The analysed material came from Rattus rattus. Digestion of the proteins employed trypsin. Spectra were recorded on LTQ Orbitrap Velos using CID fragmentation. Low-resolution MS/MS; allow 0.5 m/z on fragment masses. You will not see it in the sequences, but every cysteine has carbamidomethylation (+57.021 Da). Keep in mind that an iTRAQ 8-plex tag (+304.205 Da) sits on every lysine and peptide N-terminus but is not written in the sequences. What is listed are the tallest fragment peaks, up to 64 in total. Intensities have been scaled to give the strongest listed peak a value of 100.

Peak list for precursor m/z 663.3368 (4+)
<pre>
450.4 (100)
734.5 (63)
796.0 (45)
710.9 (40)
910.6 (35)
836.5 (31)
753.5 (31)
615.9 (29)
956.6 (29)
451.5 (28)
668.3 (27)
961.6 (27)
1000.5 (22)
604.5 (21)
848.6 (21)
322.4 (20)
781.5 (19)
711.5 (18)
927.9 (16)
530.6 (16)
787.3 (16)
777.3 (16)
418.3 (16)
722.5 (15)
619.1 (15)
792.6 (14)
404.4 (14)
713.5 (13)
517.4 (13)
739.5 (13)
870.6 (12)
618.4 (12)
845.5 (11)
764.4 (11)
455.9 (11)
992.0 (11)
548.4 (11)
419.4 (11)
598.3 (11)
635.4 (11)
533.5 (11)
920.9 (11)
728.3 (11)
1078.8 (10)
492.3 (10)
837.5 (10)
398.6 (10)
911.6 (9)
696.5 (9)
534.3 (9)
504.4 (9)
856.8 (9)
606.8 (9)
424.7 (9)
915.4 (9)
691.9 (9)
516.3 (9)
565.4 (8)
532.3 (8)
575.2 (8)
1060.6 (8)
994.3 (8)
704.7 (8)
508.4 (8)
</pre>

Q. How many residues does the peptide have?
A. Number of residues: 20.

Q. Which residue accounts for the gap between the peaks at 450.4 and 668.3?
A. Spacing 217.9 -> tryptophan (W) with dioxidation, residue mass 218.1.

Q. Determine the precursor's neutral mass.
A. Using (m/z − 1.00728) × 4, the mass is 2649.318 Da.

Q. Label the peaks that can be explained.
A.
y2 +FR	322.4
y4 +GA	450.4
y5 +W[+31.9898]	668.3
y6 +A	739.5
y10++	615.9
y13++ +M[+15.9949]NV	796.0
y14++ +V	845.5
b1 +V	404.4
b2 +L	517.4
b5 +ESD	848.6
b6 +L	961.6
b7 +V	1060.6
b10++ +M[+15.9949]NV	710.9
b11++ +Y	792.6
b12++ +R	870.6
b14++ +DG	956.6
b15++ +A	992.0
y14-H2O++	836.5
y17-H2O++	994.3
a3	618.4
y4 isotope	451.5

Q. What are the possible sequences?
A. VLESDLVM[+15.9949]NVYRDGAW[+31.9898]GAFR [0.90]